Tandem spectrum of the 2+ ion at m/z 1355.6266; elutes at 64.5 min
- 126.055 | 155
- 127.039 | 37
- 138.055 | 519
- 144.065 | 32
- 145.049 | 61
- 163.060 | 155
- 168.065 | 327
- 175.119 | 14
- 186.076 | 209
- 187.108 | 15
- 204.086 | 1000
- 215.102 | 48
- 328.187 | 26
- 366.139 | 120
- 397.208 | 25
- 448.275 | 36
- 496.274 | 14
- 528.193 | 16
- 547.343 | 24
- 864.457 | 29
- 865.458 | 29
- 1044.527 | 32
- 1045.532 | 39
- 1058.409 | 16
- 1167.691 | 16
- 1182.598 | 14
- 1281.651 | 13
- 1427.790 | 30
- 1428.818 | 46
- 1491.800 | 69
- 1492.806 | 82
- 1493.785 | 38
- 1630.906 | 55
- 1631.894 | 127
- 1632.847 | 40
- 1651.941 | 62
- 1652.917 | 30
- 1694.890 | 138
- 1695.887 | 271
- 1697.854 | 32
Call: DVLSVM[Oxidation]AVN[Glycan:HexNAc2Hex5]VSTLK at M+2 (fairly high, 90%)
Modified residues: oxidation on M6 and an N-glycan of composition HexNAc2Hex5 on N9; Elemental formula: C110H190N18O57S; Calculated mass: 2707.2243 Da; Share of listed intensity explained: 75%; Neutral mass: 2709.239 Da (M+2 peak); Residues the ladder does not order: D1-V2, S4-N9, S11-K14
Peak identities: 138.055 -> HexNAc fragment | 144.065 -> HexNAc fragment | 168.065 -> HexNAc-2H2O | 186.076 -> HexNAc-H2O | 187.108 -> a2 | 204.086 -> HexNAc | 215.102 -> b2 | 328.187 -> b3 | 366.139 -> HexHexNAc | 397.208 -> b4-H2O | 448.275 -> y4 | 496.274 -> b5-H2O | 528.193 -> Hex2HexNAc | 547.343 -> y5 | 1044.527 -> b10 | 1045.532 -> b10 13C | 1491.800 -> Y0 | 1492.806 -> Y0 13C | 1694.890 -> Y1 | 1695.887 -> Y1 13C

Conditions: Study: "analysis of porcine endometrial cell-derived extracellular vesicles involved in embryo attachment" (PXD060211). Organism: Sus scrofa domesticus. Sample conditions: strain: primary endometrial cells; material: extracellular vesicles from cell culture medium; medium: DMEM without fetal bovine serum. The proteins had been digested by trypsin. Spectra were acquired on Q Exactive.